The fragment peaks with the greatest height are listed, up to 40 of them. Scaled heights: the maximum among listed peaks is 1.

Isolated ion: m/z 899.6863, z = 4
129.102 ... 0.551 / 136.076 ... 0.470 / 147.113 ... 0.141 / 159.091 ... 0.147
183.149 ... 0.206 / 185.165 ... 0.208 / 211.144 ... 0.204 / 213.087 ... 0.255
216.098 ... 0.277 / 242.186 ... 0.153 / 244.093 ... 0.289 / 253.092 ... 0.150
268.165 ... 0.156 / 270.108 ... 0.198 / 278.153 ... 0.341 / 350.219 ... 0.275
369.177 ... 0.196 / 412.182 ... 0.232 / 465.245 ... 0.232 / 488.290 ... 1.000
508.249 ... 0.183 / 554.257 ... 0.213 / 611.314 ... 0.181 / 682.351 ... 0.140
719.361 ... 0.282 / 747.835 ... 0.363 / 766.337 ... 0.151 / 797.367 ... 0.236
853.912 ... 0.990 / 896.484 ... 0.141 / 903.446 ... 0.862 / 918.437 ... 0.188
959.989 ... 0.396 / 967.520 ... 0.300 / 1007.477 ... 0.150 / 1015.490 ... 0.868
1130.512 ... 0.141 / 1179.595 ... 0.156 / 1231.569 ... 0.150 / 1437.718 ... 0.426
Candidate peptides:
  VIHDISEMNRIEPGDVLVTDMTDPDWEPIMK - 0.90
Elemental formula: C156H247N39O52S3
Precursor error: +3.2 ppm
Matched intensity: 70%
Cleavages seen: 13 of 30
Taxon: Escherichia coli
Neutral mass: 3594.716 Da
Identified fragments:
y4+ 488.290
b15++ 853.912
y8+ 1015.490
b16++ 903.446
y1-H2O+ 129.102
b12+ 1437.718
b17++ 959.989
y2+ 278.153
b12++ 719.361
b3+ 350.219
internal-DP 213.087
b4+ 465.245
a2+ 185.165
internal-PI-CO 183.149
internal-PI 211.144
internal-PGD 270.108
internal-PGDV 369.177
y7+ 918.437
y8++ 508.249
internal-HD 253.092
y10+ 1231.569
immonium W 159.091
y1+ 147.113
y9+ 1130.512

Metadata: The sample was obtained from Escherichia coli. Conditions of this sample: run type: fraction series; strain: K12; material: cells; treatment: photo-leucine labelling and in-cell UV crosslinking; dose: 0.75 mM photo-leucine; time: 22 h growth; medium: M9 minimal medium with 0.2% glucose; extract: membrane fraction, crosslinked peptides enriched by SCX and SEC; fraction: SCX18_SEC6. The protein sample was treated with trypsin for digestion. The experiment used Orbitrap Fusion Lumos as its mass spectrometer.